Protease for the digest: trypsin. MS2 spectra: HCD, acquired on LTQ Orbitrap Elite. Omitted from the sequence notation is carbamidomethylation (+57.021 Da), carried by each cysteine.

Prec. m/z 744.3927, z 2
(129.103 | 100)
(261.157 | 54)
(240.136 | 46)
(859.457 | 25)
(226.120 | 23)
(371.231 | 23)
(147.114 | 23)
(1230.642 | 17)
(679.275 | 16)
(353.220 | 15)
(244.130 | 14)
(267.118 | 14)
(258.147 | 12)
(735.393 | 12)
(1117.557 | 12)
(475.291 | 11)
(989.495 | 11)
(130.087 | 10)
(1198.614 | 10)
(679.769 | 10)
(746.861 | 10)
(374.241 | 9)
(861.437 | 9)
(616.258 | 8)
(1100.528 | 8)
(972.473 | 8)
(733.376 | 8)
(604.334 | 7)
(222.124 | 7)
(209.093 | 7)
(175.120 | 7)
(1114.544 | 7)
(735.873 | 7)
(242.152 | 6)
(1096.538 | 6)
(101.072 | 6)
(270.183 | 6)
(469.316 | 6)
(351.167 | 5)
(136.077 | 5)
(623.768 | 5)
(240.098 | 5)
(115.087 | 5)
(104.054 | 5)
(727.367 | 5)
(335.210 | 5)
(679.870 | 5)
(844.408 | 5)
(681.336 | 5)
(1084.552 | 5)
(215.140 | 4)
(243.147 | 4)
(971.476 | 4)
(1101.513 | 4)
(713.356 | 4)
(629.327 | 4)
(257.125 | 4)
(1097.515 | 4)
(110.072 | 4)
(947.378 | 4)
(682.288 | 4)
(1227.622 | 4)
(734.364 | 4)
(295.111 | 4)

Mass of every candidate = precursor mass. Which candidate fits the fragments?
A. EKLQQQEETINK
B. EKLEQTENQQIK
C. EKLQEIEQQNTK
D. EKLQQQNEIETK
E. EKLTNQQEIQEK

Choice A, EKLQQQEETINK. The counts of b and y ions that match are 15 for A, 8 for B, 7 for C, 9 for D and 8 for E.

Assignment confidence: 99%
Labelled peaks:
m/z 147.114: y1
m/z 261.157: y2
m/z 374.241: y3
m/z 475.291: y4
m/z 604.334: y5
m/z 733.376: y6
m/z 861.437: y7
m/z 989.495: y8
m/z 1117.557: y9
m/z 1230.642: y10
m/z 679.870: y11 2+
m/z 258.147: b2
m/z 371.231: b3
m/z 1114.544: b9
m/z 1227.622: b10
m/z 129.103: y1-H2O
m/z 130.087: y1-NH3
m/z 243.147: y2-H2O
m/z 244.130: y2-NH3
m/z 844.408: y7-NH3
m/z 971.476: y8-H2O
m/z 972.473: y8-NH3
m/z 1100.528: y9-NH3
m/z 240.136: b2-H2O
m/z 353.220: b3-H2O
m/z 1096.538: b9-H2O
m/z 1097.515: b9-NH3
m/z 735.393: precursor-H2O 2+
m/z 735.873: precursor-NH3 2+
m/z 215.140: int(TI)
m/z 242.152: int(LQ)
m/z 257.125: int(QQ)
m/z 101.072: immonium Q